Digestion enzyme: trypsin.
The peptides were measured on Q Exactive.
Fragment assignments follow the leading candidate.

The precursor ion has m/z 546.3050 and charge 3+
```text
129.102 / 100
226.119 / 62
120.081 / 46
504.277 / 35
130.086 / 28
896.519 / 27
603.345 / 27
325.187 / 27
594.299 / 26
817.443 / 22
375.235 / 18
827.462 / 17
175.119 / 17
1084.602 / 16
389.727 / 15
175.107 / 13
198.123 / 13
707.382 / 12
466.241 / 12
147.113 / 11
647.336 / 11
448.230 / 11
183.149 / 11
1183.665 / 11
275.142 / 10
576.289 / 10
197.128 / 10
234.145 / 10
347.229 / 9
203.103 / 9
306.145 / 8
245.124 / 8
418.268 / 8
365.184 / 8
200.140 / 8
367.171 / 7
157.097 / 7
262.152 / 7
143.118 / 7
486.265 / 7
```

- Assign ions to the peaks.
  y1 +K at 147.113, y3 +SL at 347.229, y4 +A at 418.268, y6 +ND at 647.336, y8 +GL at 817.443, b4 at 367.171, b5 +V at 466.241, b6 +Q at 594.299, b7 +I at 707.382, y1-H2O at 129.102, y1-NH3 at 130.086, b5-H2O at 448.230, b6-H2O at 576.289

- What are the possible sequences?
  #1 AGHTVQIIGLNDASLK - 0.99

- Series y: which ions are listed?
  y1, y3, y4, y6 and y8.

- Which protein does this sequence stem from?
  L-gulonate 3-dehydrogenase (TDE_0610, Q73Q34), residues 29 to 44.

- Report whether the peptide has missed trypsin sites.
  Zero.